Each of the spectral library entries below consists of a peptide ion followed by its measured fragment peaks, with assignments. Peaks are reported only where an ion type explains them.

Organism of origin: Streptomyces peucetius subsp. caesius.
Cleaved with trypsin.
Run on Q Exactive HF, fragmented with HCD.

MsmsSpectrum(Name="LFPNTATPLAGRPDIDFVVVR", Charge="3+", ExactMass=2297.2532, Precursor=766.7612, m_z=[173.092, 175.119, 184.108, 212.103, 233.165, 261.161, 295.140, 313.150, 384.188, 619.393, 672.378, 680.038, 777.445, 827.969, 847.503, 863.487, 905.003, 914.012, 962.026, 971.033, 1011.046, 1019.558], relInt=[62, 446, 123, 650, 500, 101, 197, 316, 110, 519, 121, 79, 1000, 496, 250, 400, 111, 568, 81, 342, 75, 562], annotation=["int. TA", "y1", "int. PN-CO", "int. PN", "a2", "b2", "int. PNT-H2O", "int. PNT", "int. PNTA", "y5", "y12++", "y19+++", "y14++", "y15++", "y7", "y16++", "y17-H2O++", "y17++", "y18-H2O++", "y18++", "y19-NH3++", "y19++"])
Assignment confidence: 99%

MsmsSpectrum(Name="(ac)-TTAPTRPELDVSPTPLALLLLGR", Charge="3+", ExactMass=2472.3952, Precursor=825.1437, m_z=[171.113, 175.119, 181.097, 183.150, 187.108, 199.108, 211.145, 227.103, 232.140, 245.113, 282.181, 286.140, 298.140, 316.151, 345.223, 395.267, 458.308, 483.331, 508.347, 571.393, 581.308, 684.478, 755.514, 868.596, 896.450, 965.652, 1009.525, 1066.710, 1079.619, 1124.560, 1145.732, 1163.752, 1223.619, 1250.770, 1282.664, 1283.662, 1292.641, 1310.659, 1349.862, 1508.743], relInt=[178, 123, 59, 262, 73, 146, 223, 502, 138, 74, 217, 61, 280, 126, 116, 68, 207, 207, 56, 215, 58, 236, 448, 195, 70, 1000, 82, 86, 170, 905, 117, 767, 246, 186, 138, 150, 189, 524, 68, 71], annotation=["int. LG", "y1", "int. PT-H2O", "int. PL-CO", "int. VS", "int. PT", "int. PL", "b2-H2O", "y2", "b2", "int. PLA", "int. SPT", "b3-H2O", "b3", "y3", "int. PLAL", "y4", "y9++", "int. PLALL", "y5", "int. PTRPE", "y6", "y7", "y8", "b8", "y9", "b9", "y10", "y20++", "b10", "y11-H2O", "y11", "b11", "y12", "a12", "a12 13C", "b12-H2O", "b12", "y13", "b14"])
Assignment confidence: 99%

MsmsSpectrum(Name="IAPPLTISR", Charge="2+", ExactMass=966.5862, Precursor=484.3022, m_z=[70.066, 86.097, 112.087, 141.102, 157.110, 157.134, 158.092, 169.097, 175.119, 183.150, 185.129, 195.114, 197.128, 201.124, 211.144, 215.139, 245.125, 262.153, 343.714, 392.240, 476.283, 589.369, 686.421, 783.475], relInt=[751, 1000, 53, 43, 26, 807, 47, 38, 287, 97, 343, 30, 32, 143, 66, 63, 45, 43, 387, 980, 158, 110, 382, 104], annotation=["imm. P", "imm. L/I", "imm. R-NH3", "int. AP-CO", "y1-H2O", "a2", "y1-NH3", "int. AP", "y1", "int. PL-CO", "b2", "int. PP", "int. LT-H2O", "int. IS", "int. PL", "int. LT", "y2-NH3", "y2", "y6++", "y7++", "y4", "y5", "y6", "y7"])
Assignment confidence: 99%

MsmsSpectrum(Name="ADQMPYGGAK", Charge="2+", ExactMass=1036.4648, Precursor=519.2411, m_z=[84.045, 84.081, 101.071, 129.102, 130.086, 136.076, 147.113, 159.076, 187.071, 233.128, 244.093, 261.123, 275.172, 287.135, 296.659, 297.119, 298.101, 315.130, 332.193, 375.167, 446.204, 495.259, 592.310, 723.351, 834.377], relInt=[204, 113, 578, 156, 66, 52, 98, 174, 220, 63, 126, 35, 54, 32, 162, 101, 42, 344, 244, 48, 69, 121, 1000, 170, 54], annotation=["imm. Q-NH3", "imm. K-NH3", "imm. Q", "y1-H2O", "y1-NH3", "imm. Y", "y1", "a2", "b2", "int. PY-CO", "int. DQ", "int. PY", "y3", "a3", "y6++", "b3-H2O", "b3-NH3", "b3", "y4", "int. PYGG", "int. PYGGA", "y5", "y6", "y7", "y8-NH3"])
Assignment confidence: 99%

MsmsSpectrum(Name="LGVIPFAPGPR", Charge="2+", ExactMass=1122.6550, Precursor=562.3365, m_z=[86.097, 120.081, 143.119, 158.092, 171.113, 175.119, 217.134, 242.186, 245.129, 270.181, 316.165, 371.206, 409.220, 426.246, 480.255, 497.281, 644.352, 724.371, 741.405, 854.490, 1010.579], relInt=[306, 54, 16, 13, 109, 42, 43, 22, 48, 449, 33, 128, 78, 109, 16, 74, 66, 23, 1000, 61, 20], annotation=["imm. L/I", "imm. F", "a2", "y1-NH3", "b2", "y1", "int. PF-CO", "a3", "int. PF", "b3", "int. PFA", "y7++", "y4-NH3", "y4", "y5-NH3", "y5", "y6", "y7-NH3", "y7", "y8", "y10"])
Assignment confidence: 99%